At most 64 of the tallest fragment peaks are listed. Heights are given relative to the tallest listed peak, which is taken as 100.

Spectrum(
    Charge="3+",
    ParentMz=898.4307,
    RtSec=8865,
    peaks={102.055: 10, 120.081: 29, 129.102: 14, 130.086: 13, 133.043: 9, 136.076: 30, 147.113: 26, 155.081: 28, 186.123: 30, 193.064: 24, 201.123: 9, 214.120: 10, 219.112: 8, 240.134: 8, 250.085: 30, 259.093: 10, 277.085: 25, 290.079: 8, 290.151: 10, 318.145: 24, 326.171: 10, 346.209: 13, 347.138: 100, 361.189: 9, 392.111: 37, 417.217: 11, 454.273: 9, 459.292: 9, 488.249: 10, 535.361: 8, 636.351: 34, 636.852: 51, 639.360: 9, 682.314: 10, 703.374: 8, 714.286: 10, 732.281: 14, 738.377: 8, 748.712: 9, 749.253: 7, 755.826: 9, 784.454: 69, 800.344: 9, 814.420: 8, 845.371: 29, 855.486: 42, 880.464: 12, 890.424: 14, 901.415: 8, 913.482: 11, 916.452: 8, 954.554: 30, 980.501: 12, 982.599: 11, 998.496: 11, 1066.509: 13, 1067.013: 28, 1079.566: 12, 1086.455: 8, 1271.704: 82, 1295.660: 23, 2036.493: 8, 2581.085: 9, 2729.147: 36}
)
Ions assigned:
y(1)	147.11
y(3)	346.21
y(4)	459.29
y(7)	784.45
y(8)	855.49
y(9)	954.55
y(12)	1271.70
y(12)++	636.35
b(2)	277.09
b(3)	392.11
b(7)	732.28
b(8)	845.37
y(1)-H2O	129.10
y(1)-NH3	130.09
y(18)-NH3++	916.45
internal PGY	318.15
internal PEV	326.17
internal PGYVA	488.25
immonium E	102.06
immonium C(cam)	133.04
immonium Y	136.08
y(12)++ 13C	636.85
Suggested sequence: M[Oxidation]EDPGSVLSTAC[Carbamidomethyl]GTPGYVAPEVLAQK - high, 90%
Modified residues: oxidation on M1 and carbamidomethylation on C12
Molecular formula: C115H185N29O41S2
Calculated monoisotopic mass: 2692.2724 Da
Precursor error: -0.8 ppm
Bonds covered: 11 of 25
From protein: Calcium/calmodulin-dependent protein kinase type 1 (CAMK1, Q14012)
Protein positions: 168-193
Organism: Homo sapiens
Observed mass: 2692.270 Da
Order not shown by the fragments: M1-E2, P4-V7, S9-T14, P15-Y17, P20-V22, A24-Q25

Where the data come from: The sample was taken from Homo sapiens. The sample was digested using trypsin. MS/MS fragmentation: HCD.